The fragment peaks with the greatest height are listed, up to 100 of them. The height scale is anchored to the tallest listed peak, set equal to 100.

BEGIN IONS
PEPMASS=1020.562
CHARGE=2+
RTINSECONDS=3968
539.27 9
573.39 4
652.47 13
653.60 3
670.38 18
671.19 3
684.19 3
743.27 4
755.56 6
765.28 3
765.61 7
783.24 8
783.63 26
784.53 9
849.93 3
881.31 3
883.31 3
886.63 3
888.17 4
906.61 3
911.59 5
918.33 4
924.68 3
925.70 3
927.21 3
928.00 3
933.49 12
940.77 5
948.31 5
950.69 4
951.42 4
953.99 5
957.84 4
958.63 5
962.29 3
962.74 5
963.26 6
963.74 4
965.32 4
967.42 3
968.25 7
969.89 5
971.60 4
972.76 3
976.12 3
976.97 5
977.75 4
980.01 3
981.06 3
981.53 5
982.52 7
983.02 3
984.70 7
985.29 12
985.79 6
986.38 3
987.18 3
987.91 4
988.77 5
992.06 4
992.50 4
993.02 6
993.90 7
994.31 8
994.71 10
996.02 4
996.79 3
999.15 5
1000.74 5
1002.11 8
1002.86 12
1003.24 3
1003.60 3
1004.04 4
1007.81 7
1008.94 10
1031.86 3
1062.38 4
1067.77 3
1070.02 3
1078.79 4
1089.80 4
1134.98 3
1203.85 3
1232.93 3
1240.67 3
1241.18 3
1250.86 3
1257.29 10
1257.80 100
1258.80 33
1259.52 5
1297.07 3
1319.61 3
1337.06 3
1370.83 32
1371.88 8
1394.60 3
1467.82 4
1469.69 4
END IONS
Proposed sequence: LSQIEVIPNC[Carbamidomethyl]SILAAVGQK - 90%
Modified residues: carbamidomethylation on C10; Chemical formula: C89H154N24O28S; Calculated mass: 2039.1085 Da; Backbone bonds with an ion: 5 of 18; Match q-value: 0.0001
Assignments: 573.39 is y(6), 652.47 is b(6)-H2O, 653.60 is b(6)-H2O iso1, 670.38 is b(6), 671.19 is b(6) iso1, 755.56 is a(7), 783.63 is b(7), 784.53 is b(7) iso1, 886.63 is y(9), 994.71 is b(9), 1257.80 is y(12), 1258.80 is y(12) iso1, 1370.83 is y(13), 1371.88 is y(13) iso1, 1467.82 is b(13)

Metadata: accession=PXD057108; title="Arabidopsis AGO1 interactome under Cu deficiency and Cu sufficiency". Sample species: Arabidopsis thaliana. Conditions of this sample: strain: Col-0; material: seedlings; time: 12 days growth; extract: Strep-Tactin affinity purification of TST-AGO1 complexes. Protein digestion was performed with trypsin. The peptide ions were fragmented by CID; the mass spectrometer was Orbitrap Fusion. Fragment m/z values are accurate only to about 0.5.